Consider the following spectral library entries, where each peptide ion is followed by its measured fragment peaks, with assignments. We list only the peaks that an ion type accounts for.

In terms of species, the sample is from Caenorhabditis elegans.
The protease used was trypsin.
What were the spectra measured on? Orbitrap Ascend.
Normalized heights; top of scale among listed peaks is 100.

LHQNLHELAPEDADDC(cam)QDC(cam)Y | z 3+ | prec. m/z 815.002
110.072|7 = imm(H)
133.043|25 = imm(C(cam))
136.076|26 = imm(Y)
182.081|26 = y1
251.151|26 = b2
276.065|30 = int. DC(cam)
289.097|7 = int. C(cam)Q
324.101|9 = y2-H2O
342.109|40 = y2
342.128|7 = int. PED
372.201|8 = b6++
379.207|7 = b3
404.123|18 = int. DC(cam)Q
436.722|32 = b7++
457.139|7 = y3
493.264|35 = b8++
519.150|6 = int. DDC(cam)Q
528.194|17 = int. PEDAD
528.783|66 = b9++
606.336|11 = b5
641.832|16 = b11++
643.220|21 = int. PEDADD
699.343|26 = b12++
726.363|6 = b6-NH3
734.863|24 = b13++
743.392|10 = b6
792.371|25 = b14++
849.889|35 = b15++
872.437|14 = b7
929.907|23 = b16++
985.521|27 = b8
993.933|28 = b17++
1042.442|7 = b18-H2O++
1042.940|11 = b18-NH3++
1051.447|50 = b18++
1056.558|100 = b9
1122.956|6 = b19-NH3++
1131.455|18 = b19++
1131.962|31 = b19++ M+1
1282.650|7 = b11
1387.442|16 = y11
1397.691|7 = b12
Probability correct: 0.99

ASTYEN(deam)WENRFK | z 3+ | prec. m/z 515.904
102.055|5 = imm(E)
120.081|10 = imm(F)
129.102|19 = y1-H2O
130.086|6 = y1-NH3
131.081|22 = a2
136.076|36 = imm(Y)
147.113|13 = y1
159.076|29 = b2
237.123|37 = int. TY-CO
242.113|11 = b3-H2O
247.108|10 = int. TY-H2O
265.118|25 = int. TY
282.667|5 = y4++
293.113|9 = int. YE
408.141|6 = int. YEN(deam)
429.532|9 = y9+++
440.227|37 = y6++
497.740|42 = y7++
509.189|5 = int. TYEN(deam)
553.256|27 = y8-H2O++
562.262|60 = y8++
564.323|17 = y4
643.793|82 = y9++
693.367|28 = y5
694.316|100 = y10++
737.832|47 = y11++
879.447|47 = y6
977.450|7 = y7-NH3
994.474|43 = y7
1123.517|20 = y8
Probability correct: 0.99